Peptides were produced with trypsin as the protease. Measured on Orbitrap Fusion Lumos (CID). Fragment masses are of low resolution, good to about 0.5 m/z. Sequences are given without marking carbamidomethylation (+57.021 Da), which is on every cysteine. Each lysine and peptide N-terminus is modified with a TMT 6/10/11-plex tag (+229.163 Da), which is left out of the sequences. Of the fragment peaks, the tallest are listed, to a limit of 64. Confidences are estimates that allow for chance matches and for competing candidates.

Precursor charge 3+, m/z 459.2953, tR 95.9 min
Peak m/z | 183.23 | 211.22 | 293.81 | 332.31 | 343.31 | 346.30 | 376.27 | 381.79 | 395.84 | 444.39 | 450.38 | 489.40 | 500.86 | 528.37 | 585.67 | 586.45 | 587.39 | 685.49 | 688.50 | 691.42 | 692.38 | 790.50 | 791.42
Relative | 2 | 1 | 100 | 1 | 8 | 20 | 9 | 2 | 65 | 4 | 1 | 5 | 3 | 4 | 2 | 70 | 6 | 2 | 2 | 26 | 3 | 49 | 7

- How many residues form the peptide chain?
  The peptide has 8 residues.

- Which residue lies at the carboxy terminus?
  Lysine, symbol K.

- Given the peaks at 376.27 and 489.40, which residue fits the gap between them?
  Taking the difference yields 113.13, in agreement with leucine or isoleucine (L/I), residue mass 113.08.

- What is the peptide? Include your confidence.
  AQVYVPLK 99%

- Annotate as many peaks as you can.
  y3^2	293.81
y4^2	343.31
b4^2	346.30
y1	376.27
b5^2	395.84
b6^2	444.39
y2	489.40
b7^2	500.86
b3	528.37
y3	586.45
y3 isotope	587.39
y4	685.49
b4	691.42
b4 isotope	692.38
b5	790.50
b5 isotope	791.42